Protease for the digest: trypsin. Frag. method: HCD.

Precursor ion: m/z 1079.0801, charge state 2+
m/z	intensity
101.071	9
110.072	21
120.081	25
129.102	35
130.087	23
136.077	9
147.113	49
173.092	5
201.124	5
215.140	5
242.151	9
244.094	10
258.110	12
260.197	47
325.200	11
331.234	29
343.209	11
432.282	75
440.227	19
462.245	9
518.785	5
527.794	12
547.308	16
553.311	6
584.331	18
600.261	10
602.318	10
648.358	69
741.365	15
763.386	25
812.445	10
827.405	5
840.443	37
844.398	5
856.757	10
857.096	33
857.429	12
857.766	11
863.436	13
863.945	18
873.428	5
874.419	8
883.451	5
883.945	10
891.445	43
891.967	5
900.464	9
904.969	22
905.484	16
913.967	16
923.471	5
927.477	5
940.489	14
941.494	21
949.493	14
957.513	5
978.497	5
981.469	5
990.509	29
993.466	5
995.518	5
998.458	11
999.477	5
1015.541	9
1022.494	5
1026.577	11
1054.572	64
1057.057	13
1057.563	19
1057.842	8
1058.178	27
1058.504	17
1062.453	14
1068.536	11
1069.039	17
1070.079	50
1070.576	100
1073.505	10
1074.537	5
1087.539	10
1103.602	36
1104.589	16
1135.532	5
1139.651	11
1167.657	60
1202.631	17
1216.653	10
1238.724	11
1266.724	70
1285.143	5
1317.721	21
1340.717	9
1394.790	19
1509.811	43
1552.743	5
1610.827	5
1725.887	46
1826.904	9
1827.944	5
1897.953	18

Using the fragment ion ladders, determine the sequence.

A neutral mass of 2156.146 Da follows from the precursor at m/z 1079.0801 with charge 2+.

y ions in order from the C-terminus, measured from water plus a proton (19.018):
y1 147.113: +128.095 = K
y2 260.197: +113.084 = L/I
y3 331.234: +71.037 = A
y4 432.282: +101.048 = T
y5 547.308: +115.026 = D
y6 648.358: +101.050 = T
y7 763.386: +115.028 = D
y8 891.445: +128.059 = Q
y9 990.509: +99.064 = V
y10 1103.602: +113.093 = L/I
y12 1317.721: +214.119 = possibly L/I + T
Beyond the last y ion, up to the whole peptide (MH+): 839.43 = a gap of unknown composition

b series, N-terminal end first, starting from the mass of a proton (1.007):
b? 325.200: +324.193 = a gap of unknown composition
b? 440.227: +115.027 = D
b? 553.311: +113.084 = L/I
b? 741.365: +188.054 = possibly G + M
b? 840.443: +99.078 = V
b? 941.494: +101.051 = T
b? 1054.572: +113.078 = L/I
b? 1167.657: +113.085 = L/I
b? 1266.724: +99.067 = V
b? 1394.790: +128.066 = Q
b? 1509.811: +115.021 = D
b? 1725.887: +216.076 = possibly D + T, or E + S
b? 1897.953: +172.066 = possibly A + T, or D + G
Gap from the last b ion to MH+ - H2O: 241.19 = possibly K + L/I

Together the steps give [324.193 Da]DL[188.054 Da]VTLLVQDTDTALK, with each open stretch written as its mass. L = Leu or Ile.

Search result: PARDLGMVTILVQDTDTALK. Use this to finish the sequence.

- PAR: calculated 324.191, observed 324.193
- GM: calculated 188.062, observed 188.054
Whole peptide: calculated 2156.151 Da, measured 2156.146.

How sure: very high, 99%
Fragment annotation: 101.071 = imm(Q) | 129.102 = y1-18 | 130.087 = y1-17 | 147.113 = y1 | 173.092 = internal-TA | 201.124 = internal-VT | 215.140 = internal-TI | 244.094 = internal-QD | 260.197 = y2 | 325.200 = b3 | 331.234 = y3 | 432.282 = y4 | 440.227 = b4 | 518.785 = b10-18^2+ | 527.794 = b10^2+ | 547.308 = y5 | 553.311 = b5 | 584.331 = b11^2+ | 648.358 = y6 | 741.365 = b7 | 763.386 = y7 | 812.445 = a8 | 840.443 = b8 | 863.436 = b16^2+ | 863.945 = b16^2+ isotope | 873.428 = y8-18 | 874.419 = y8-17 | 891.445 = y8 | 904.969 = b17-18^2+ | 913.967 = b17^2+ | 923.471 = b9-18 | 940.489 = b18-18^2+ | 941.494 = b9 | 949.493 = b18^2+ | 990.509 = y9 | 1026.577 = a10 | 1054.572 = b10 | 1070.079 = prec-18^2+ | 1070.576 = prec-17^2+ | 1103.602 = y10 | 1167.657 = b11 | 1238.724 = a12 | 1266.724 = b12 | 1317.721 = y12 | 1394.790 = b13 | 1509.811 = b14 | 1725.887 = b16 | 1826.904 = b17 | 1897.953 = b18